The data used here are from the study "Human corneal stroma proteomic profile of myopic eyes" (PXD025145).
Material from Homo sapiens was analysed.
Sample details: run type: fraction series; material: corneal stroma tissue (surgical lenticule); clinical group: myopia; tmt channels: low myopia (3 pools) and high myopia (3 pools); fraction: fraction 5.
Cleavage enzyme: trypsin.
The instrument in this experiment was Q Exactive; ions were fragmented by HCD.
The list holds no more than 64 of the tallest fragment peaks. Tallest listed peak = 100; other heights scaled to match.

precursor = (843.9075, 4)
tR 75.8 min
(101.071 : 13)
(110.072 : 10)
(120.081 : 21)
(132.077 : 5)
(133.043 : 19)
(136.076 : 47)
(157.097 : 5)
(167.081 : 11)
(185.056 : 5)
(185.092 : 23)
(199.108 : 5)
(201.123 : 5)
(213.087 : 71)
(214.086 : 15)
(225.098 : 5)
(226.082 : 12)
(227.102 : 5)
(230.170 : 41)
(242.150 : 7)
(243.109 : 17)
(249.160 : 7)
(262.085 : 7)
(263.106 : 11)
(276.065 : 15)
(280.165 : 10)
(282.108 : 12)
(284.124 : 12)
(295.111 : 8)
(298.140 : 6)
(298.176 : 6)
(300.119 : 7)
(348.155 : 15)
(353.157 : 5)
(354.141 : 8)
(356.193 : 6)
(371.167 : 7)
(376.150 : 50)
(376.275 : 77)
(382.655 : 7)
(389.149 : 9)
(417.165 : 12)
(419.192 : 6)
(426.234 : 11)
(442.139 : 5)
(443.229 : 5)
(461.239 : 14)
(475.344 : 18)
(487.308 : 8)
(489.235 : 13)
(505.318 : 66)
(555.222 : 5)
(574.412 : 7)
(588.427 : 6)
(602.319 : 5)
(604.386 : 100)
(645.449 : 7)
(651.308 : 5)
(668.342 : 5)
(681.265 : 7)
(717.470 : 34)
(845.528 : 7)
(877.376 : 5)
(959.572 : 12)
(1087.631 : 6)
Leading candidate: FM[+15.9949]NSGQTC[+57.0215]VAPDYILC[+57.0215]DPSIQNQIVEK[+229.1629]
Match confidence: 90%
Molecular formula: C142[13C]4H231N36[15N]O48S3 | Monoisotopic mass: 3371.6039 Da | Mass error: -0.9 ppm | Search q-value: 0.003 | Protein match: Aldehyde dehydrogenase, dimeric NADP-preferring (ALDH3A1, P30838) | Protein positions: 237-263 | Measured neutral mass: 3371.601 Da | Residues whose order the peaks leave open: F1-M2, N3-Q6, T7-I20
Annotated peaks:
* 604.386 = y3
* 376.275 = y1
* 505.318 = y2
* 376.150 = internal-PDY
* 136.076 = imm. Y
* 230.170 = whole tag
* 717.470 = y4
* 120.081 = imm. F
* 133.043 = imm. C(cam)
* 489.235 = internal-PDYI
* 101.071 = imm. Q
* 959.572 = y6
* 284.124 = internal-APD
* 282.108 = internal-DPS-H2O
* 426.234 = internal-PSIQ
* 280.165 = internal-PSI-H2O
* 389.149 = internal-LC[+57.0215]D
* 295.111 = b2
* 487.308 = y2-H2O
* 371.167 = internal-QNQ
* 681.265 = b6
* 300.119 = internal-DPS
* 845.528 = y5
* 1087.631 = y7
* 356.193 = internal-IQN
* 298.176 = internal-PSI
* 602.319 = internal-PDYIL